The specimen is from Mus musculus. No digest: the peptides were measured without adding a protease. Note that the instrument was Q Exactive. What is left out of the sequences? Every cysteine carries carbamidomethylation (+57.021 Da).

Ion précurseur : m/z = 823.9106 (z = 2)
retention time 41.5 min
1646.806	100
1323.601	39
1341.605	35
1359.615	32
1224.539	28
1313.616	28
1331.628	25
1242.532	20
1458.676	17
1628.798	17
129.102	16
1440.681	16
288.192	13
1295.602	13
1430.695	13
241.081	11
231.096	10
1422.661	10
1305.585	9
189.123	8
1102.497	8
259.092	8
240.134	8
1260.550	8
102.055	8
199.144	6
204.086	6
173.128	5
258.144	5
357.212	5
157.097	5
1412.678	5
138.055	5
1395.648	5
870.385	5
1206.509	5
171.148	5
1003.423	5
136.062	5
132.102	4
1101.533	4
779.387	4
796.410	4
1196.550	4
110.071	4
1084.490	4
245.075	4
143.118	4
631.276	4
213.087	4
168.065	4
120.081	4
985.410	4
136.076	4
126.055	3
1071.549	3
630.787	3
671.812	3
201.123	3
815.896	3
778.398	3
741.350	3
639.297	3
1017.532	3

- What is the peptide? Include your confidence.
  EEEDKKEDVGTVVGI
Estimated probability: 99%

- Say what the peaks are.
  y1 (132.10), y2 (189.12), y3 (288.19), b2 (259.09), b8 (1003.42), b9 (1102.50), b11 (1260.55), b11²⁺ (630.79), b12 (1359.62), b13 (1458.68), b2-H2O (241.08), b6-H2O (741.35), b7-H2O (870.39), b8-H2O (985.41), b9-H2O (1084.49), b11-H2O (1242.53), b12-H2O (1341.61), b12-NH3²⁺ (671.81), b13-H2O (1440.68), a1 (102.06), a2 (231.10), a12 (1331.63), a13 (1430.70), parent (1646.81), int. VGT-H2O (240.13), int. VGT (258.14), int. VGTV (357.21)